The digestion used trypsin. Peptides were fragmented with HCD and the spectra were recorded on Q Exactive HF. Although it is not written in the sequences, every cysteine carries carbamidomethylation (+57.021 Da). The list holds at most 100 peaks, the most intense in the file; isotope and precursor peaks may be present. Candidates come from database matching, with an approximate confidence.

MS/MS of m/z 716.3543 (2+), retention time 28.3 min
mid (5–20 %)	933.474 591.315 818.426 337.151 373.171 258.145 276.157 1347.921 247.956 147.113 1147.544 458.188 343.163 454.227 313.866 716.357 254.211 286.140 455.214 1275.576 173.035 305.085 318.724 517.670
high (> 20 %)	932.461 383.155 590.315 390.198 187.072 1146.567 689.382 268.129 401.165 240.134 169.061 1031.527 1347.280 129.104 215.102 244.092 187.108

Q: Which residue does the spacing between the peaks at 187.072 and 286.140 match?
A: Gap: 99.068 | Match: valine (V) | Residue mass: 99.068

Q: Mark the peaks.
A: 129.10 = y1-18 | 147.11 = y1 | 169.06 = b2-18 | 187.07 = b2 | 187.11 = internal VS | 215.10 = internal VD | 244.09 = internal NE | 258.15 = a3 | 268.13 = b3-18 | 276.16 = y2 | 286.14 = b3 | 343.16 = internal VNE | 373.17 = y3-17 | 383.16 = b4-18 | 390.20 = y3 | 401.17 = b4 | 458.19 = internal DVNE | 590.32 = y5 | 591.32 = y5 13C | 689.38 = y6 | 716.36 = prec^2 | 818.43 = y7 | 932.46 = y8 | 1031.53 = y9 | 1146.57 = y10

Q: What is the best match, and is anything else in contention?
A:
  EGVDVNEVSINEK (99%)

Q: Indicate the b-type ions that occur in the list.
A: b2, b3 and b4.